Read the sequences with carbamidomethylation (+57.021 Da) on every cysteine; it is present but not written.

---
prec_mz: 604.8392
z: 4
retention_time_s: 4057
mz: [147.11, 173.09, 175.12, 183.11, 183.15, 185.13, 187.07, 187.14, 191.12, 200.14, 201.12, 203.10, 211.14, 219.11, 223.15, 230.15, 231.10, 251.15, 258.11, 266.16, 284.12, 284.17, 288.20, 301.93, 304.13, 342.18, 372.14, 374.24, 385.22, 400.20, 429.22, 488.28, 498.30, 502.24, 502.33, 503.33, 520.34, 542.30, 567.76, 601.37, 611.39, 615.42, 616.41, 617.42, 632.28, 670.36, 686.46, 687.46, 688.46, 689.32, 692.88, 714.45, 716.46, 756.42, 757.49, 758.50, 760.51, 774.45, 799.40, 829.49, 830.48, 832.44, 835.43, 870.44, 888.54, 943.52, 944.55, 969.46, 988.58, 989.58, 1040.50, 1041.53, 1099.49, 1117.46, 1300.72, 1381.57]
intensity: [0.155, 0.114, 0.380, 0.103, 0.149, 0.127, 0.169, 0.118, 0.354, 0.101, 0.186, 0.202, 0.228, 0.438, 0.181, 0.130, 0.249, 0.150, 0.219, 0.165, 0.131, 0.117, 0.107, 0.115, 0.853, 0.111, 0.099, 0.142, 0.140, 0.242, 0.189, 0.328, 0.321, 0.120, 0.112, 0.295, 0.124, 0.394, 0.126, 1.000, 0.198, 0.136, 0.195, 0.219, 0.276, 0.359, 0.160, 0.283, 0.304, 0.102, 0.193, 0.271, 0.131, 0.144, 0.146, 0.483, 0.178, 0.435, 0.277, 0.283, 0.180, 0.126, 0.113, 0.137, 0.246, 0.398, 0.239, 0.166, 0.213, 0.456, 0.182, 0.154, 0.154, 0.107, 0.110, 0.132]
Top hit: IHRLPVIDPESGNTLYILTHK [high]
Monoisotopic mass: 2415.3274 Da
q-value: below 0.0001
Protein: 5'-AMP-activated protein kinase subunit gamma-1 (PRKAG1, P58108)
Position in protein: 150-170
Taxon: Bos taurus
Precursor neutral mass: 2415.328 Da
Assignments: y1 = 147.11; y2 = 284.17; y3 = 385.22; y4 = 498.30; y5 = 611.39; y6 = 774.45; y8 = 988.58; b2 = 251.15; b4 = 520.34; b6 = 716.46; b8 = 944.55; y2-H2O = 266.16; b4-H2O = 502.33; a2 = 223.15; a6 = 688.46
Further peaks fit a co-eluting peptide: GRNTLQEANDILNNLK/3 at m/z 604.99, with y3 = 374.24; b4 = 429.22; y4 = 488.28; b5 = 542.30; y5 = 601.37; b6 = 670.36; y6 = 714.45; b7 = 799.40; y8 = 943.52

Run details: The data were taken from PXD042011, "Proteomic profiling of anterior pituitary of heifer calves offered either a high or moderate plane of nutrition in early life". The origin of the sample is Bos taurus. Sample conditions: material: anterior pituitary; time: 21 weeks of age. Proteolytic enzyme: trypsin. The instrument was Q Exactive HF, and the fragmentation method was HCD.